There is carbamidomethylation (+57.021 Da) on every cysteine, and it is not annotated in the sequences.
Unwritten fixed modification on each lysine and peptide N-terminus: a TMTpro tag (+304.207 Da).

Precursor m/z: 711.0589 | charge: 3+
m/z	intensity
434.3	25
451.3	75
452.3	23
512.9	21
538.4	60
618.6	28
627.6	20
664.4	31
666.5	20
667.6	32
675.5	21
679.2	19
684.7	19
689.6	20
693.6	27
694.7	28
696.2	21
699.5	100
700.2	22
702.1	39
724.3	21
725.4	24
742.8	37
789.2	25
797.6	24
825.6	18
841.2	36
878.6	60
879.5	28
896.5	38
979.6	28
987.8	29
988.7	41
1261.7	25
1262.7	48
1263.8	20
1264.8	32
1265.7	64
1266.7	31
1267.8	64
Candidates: {"M(ox)VLTLTQQNDESK": "99%"}
Modified residues: oxidation on M1 | Molecular formula: C78[13C]14H157N19[15N]4O31S | Calculated mass: 2130.1488 Da | Precursor mass error: +2.9 ppm | Taxon: Homo sapiens | Observed mass: 2130.155 Da | Order not fixed by the main ion series: M1-L3, T4-L5, N9-E11
Peak assignments: y1 451.3; y2 538.4; y5 896.5; y6++ 512.9; y8++ 627.6; b3 664.4; b5 878.6; b6 979.6; b11++ 797.6; b12++ 841.2; y1-NH3 434.3; y10-H2O++ 725.4; b9-H2O++ 666.5; b8++ or y8-H2O++ 618.6

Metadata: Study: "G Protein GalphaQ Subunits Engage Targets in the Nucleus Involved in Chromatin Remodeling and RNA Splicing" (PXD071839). The analysed material came from Homo sapiens. Experimental condition: strain: HEK293A; material: cells; extract: streptavidin pulldown of biotinylated proteins; multiplexed conditions: Galphaq(Q209L)-TurboID, Galphaq(wild type)-TurboID, TurboID-CaaX control. The protease here was trypsin. The instrument in this experiment was Orbitrap Fusion; ions were fragmented by CID. Fragments were measured at unit resolution, so match them within 0.5 m/z.